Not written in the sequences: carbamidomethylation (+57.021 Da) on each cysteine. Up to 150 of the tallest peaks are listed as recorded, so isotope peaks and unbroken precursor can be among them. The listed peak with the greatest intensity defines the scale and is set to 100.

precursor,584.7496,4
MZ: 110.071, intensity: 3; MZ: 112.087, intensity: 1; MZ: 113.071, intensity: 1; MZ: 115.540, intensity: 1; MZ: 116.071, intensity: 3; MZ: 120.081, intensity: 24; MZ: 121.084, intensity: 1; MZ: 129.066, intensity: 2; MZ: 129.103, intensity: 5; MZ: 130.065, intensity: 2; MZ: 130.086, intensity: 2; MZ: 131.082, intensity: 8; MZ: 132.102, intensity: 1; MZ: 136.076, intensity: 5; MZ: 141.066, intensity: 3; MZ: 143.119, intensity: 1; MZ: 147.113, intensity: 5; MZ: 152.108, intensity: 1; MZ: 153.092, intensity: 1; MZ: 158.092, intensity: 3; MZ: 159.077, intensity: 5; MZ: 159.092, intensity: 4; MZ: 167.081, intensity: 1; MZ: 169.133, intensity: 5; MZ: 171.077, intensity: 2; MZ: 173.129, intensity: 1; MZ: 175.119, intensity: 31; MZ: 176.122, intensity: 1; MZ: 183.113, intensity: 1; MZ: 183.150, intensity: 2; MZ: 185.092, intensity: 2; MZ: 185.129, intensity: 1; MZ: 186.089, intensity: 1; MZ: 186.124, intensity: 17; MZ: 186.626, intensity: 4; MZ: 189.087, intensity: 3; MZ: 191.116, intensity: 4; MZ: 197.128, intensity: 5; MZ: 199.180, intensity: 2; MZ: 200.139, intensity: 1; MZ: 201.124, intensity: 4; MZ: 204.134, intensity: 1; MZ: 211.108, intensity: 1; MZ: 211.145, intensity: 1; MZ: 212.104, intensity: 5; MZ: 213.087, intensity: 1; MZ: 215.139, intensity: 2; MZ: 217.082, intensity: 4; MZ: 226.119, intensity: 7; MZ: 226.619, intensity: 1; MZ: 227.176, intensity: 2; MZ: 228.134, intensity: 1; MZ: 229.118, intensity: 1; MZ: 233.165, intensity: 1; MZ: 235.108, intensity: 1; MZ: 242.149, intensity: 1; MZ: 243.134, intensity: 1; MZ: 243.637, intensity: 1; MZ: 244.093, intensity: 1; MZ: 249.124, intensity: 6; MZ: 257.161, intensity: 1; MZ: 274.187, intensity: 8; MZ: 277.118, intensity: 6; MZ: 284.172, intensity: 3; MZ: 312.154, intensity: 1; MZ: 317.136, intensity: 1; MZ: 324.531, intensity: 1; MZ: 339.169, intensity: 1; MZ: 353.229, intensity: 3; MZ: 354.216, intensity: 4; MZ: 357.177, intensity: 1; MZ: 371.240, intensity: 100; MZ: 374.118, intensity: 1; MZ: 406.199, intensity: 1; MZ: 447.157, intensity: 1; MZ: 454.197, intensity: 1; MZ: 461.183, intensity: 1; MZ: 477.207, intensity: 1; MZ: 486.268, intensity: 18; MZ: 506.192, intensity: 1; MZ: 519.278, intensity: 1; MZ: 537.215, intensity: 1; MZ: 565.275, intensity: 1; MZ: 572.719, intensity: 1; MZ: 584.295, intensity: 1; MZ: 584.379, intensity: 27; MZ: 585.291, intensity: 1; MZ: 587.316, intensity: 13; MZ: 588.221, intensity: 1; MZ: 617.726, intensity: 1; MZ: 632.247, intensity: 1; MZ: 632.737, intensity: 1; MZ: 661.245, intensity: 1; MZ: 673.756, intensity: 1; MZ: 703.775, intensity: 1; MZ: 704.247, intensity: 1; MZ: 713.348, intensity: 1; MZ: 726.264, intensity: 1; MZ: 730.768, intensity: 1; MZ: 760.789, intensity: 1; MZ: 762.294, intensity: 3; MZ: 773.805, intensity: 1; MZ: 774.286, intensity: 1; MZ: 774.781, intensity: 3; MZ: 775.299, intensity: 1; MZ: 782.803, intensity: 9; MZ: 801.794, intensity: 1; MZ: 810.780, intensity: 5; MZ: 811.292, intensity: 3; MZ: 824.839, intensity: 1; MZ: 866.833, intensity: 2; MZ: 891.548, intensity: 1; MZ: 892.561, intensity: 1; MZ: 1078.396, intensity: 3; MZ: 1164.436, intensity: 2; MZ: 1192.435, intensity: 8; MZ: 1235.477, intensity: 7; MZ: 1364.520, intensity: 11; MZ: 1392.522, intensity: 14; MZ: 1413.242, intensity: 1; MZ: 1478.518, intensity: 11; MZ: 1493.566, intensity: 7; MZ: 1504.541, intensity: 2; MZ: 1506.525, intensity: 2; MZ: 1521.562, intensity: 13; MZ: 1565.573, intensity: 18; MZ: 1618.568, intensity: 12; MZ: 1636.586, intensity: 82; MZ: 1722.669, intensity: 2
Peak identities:
  371.240 y3+
  1636.586 b14+
  175.119 y1+
  120.081 imm F
  486.268 y4+
  186.124 y3++
  1392.522 b12+
  587.316 y5+
  1521.562 b13+
  1618.568 b14-H2O+
  1364.520 a12+
  1192.435 b10+
  131.082 a2+
  274.187 y2+
  1493.566 a13+
  169.133 int. PV-CO
  212.104 b3-H2O+
  197.128 int. PV
  159.077 b2+
  217.082 int. TD
  354.216 y3-NH3+
  201.124 int. DL-CO
  186.626 y3++ isotope
  159.092 imm W
  189.087 int. TD-CO
  353.229 y3-H2O+
  158.092 y1-NH3+
  141.066 b2-H2O+
  1078.396 b9+
  1164.436 a10+
  1504.541 b13-NH3+
  185.092 int. DP-CO
  215.139 int. LT
  186.089 int. NA
  257.161 y2-NH3+
  121.084 imm F isotope
  229.118 int. DL
  112.087 imm R-NH3
  243.637 y4++
  213.087 int. DP
  312.154 int. DPV
  176.122 y1+ isotope
  374.118 int. EED
ID: ASAFNSWFENAEEDLTDPVR with a calcium ion in place of two protons (+37.947 Da) (unlocalised)
Reliability: fairly high

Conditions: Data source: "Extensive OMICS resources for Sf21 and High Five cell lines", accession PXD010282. The study's record names Spodoptera frugiperda and Trichoplusia ni. Sample conditions: strain: Sf21; material: cells; extract: tryptic peptides, high pH reversed-phase prefractionated; method: MaxQuant Andromeda peak list, HCD FTMS. Digestion protease: trypsin. The peak lists were processed by MaxQuant, which moves fragments of known charge to their 1+ m/z.